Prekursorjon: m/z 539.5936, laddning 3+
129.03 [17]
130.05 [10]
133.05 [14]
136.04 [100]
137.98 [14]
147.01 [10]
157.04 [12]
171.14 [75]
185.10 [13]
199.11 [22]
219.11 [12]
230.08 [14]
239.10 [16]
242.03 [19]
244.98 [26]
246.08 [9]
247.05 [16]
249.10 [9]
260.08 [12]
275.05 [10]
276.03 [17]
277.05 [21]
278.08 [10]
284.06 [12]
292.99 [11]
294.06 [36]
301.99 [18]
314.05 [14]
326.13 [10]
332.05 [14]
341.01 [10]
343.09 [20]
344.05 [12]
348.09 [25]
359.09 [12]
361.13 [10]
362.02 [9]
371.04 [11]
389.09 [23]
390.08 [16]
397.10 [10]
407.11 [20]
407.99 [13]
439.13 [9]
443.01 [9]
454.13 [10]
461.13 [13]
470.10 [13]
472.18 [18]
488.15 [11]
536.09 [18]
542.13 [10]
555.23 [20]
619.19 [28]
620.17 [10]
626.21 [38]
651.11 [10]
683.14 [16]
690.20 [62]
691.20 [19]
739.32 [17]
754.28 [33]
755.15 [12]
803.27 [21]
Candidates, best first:
- VVGSDEYLAM[+15.9949]ELM[+15.9949]K - confident
Mods: oxidation on M10 and oxidation on M13 | Molecular formula: C69H113N15O25S2 | Monoisotopic mass: 1615.7473 Da | Share of listed intensity explained: 34% | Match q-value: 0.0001 | Protein match: Uncharacterized protein ORF127 (ORF127, F1D1F0) | Position in protein: 278-291 | Precursor neutral mass: 1615.759 Da | Order not fixed by the main ion series: G3-S4, D5-L8, M10-E11
Explained peaks:
  129.03 y(1)-H2O
  136.04 imm(Y)
  147.01 y(1)
  171.14 a(2)
  199.11 b(2)
  276.03 y(2)-H2O
  277.05 y(2)-NH3
  294.06 y(2)
  343.09 b(4)
  407.11 y(3)
  683.14 y(5)
  754.28 y(6)
  755.15 y(6) isotope

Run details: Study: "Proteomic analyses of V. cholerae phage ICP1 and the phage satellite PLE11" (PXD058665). The study covers Vibrio cholerae O1 biovar El Tor str. N16961 and Vibrio phage ICP1_2006_E. Virions purified by micellar extraction, centrifugation and gel filtration; pooled fractions run on SDS-PAGE, lanes cut and trypsin digested in gel; nanoLC C18 140-min gradient, Orbitrap Fusion Lumos data-dependent top-20 MS/MS; PEAKS search. Sample details: strain: ICP1_2006_Dha_E deltaCRISPR deltacas2-3; material: purified ICP1 virions; genotype: PLE-negative host; treatment: infection with ICP1_2006_Dha_E deltaCRISPR deltacas2-3 at MOI 2.5. The proteins had been digested by trypsin. Instrument: Orbitrap Fusion Lumos, HCD. Fragment tolerance: 0.5 m/z.